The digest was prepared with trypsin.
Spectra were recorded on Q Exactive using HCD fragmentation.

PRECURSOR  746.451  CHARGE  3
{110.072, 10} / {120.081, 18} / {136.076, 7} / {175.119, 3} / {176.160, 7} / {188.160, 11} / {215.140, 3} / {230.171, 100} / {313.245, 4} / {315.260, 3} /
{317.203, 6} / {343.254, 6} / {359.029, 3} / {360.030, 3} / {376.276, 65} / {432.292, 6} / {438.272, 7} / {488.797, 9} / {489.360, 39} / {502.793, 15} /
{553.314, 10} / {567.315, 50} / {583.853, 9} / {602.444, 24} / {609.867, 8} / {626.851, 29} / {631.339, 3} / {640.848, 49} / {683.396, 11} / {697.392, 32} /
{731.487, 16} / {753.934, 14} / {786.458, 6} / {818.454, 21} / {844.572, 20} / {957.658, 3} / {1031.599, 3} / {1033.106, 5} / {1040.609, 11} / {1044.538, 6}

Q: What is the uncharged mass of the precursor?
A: (m/z − 1.00728) × 3 = 2236.331 Da.

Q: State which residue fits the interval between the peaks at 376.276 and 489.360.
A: Here the gap is 113.084, a match for leucine or isoleucine (L/I) with its residue mass of 113.084.

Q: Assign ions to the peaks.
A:
120.08	immonium F
230.17	whole tag
317.20	b1
376.28	y1
438.27	b4++
489.36	y2
502.79	b5++
567.32	b6++
602.44	y3
640.85	b7++
697.39	b8++
731.49	y4
753.93	b9++
818.45	b10++
844.57	y5
957.66	y6

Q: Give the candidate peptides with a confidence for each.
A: [+229.1629]-SSNK[+229.1629]EEFILEILK[+229.1629]
Confidence: confident